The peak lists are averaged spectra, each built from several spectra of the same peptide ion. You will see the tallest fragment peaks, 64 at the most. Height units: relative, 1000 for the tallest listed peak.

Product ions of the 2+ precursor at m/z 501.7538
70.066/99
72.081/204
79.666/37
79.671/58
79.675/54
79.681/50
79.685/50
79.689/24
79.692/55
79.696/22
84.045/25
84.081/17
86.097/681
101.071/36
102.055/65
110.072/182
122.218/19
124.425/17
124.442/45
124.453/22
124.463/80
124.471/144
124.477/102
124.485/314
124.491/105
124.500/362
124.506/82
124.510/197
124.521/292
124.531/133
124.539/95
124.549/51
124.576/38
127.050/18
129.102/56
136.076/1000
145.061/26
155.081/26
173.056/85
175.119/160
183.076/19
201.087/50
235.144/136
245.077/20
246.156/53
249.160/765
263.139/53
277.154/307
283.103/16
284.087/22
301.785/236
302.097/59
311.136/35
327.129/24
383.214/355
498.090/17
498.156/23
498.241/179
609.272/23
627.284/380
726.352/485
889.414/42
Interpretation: LYVEDHAR
Conf.: confident, 99%
Other candidates: none found
PTMs: none | Chemical formula: C44H67N13O14 | Explained intensity: 61% | Order taken from the database: none
Peak assignments: 72.08 imm V; 84.05 imm E-H2O; 86.10 imm L/I; 102.06 imm E; 110.07 imm H; 136.08 imm Y; 175.12 y1; 235.14 internal YV-CO; 245.08 internal ED; 246.16 y2; 249.16 a2; 263.14 internal YV; 277.15 b2; 383.21 y3; 498.24 y4; 609.27 y5-H2O; 627.28 y5; 726.35 y6; 889.41 y7

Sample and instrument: This sample is of Escherichia coli origin. These are HCD spectra.